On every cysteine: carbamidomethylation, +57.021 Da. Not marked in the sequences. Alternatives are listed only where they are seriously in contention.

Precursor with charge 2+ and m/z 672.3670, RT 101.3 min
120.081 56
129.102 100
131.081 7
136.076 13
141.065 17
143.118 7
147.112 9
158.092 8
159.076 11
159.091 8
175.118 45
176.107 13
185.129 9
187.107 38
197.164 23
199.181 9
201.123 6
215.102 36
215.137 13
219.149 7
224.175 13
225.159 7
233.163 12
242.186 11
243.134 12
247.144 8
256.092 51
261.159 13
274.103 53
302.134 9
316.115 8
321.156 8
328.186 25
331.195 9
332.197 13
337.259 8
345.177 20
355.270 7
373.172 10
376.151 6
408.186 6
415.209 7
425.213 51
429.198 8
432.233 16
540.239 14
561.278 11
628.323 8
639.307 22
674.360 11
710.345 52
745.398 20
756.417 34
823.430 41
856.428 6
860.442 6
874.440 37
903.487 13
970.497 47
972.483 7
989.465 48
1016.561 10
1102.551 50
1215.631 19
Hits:
1) KLIDEAIEWAR: 0.99
Mods: none | Chemical formula: C61H98N16O18 | Error: -3.8 ppm | Bonds covered: 9 of 10 | Taxon: Proteus mirabilis | Measured neutral mass: 1342.719 Da | Order taken from the database: W9-A10
Ion assignments: 158.092 is y1-17, 159.091 is imm(W), 175.118 is y1, 224.175 is b2-18, 225.159 is b2-17, 242.186 is b2, 316.115 is int DEA, 337.259 is b3-18, 355.270 is b3, 415.209 is y3-17, 429.198 is int IDEA, 432.233 is y3, 561.278 is y4, 674.360 is y5, 745.398 is y6, 856.428 is y7-18, 874.440 is y7, 989.465 is y8, 1102.551 is y9, 1215.631 is y10
Likely co-fragmented peptide: ASDVFLAVDSYR (2+, m/z 671.83): 159.076 is b2, 274.103 is b3, 373.172 is b4, 425.213 is y3, 540.239 is y4, 639.307 is y5, 710.345 is y6, 823.430 is y7, 970.497 is y8

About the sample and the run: Species in the dataset: Candida albicans and Proteus mirabilis HI4320. Conditions of this sample: strain: HI4320; medium: KBM cell culture medium; treatment: none (unconditioned medium); time: 5 h. Digestion protease: trypsin. Measured on Q Exactive HF.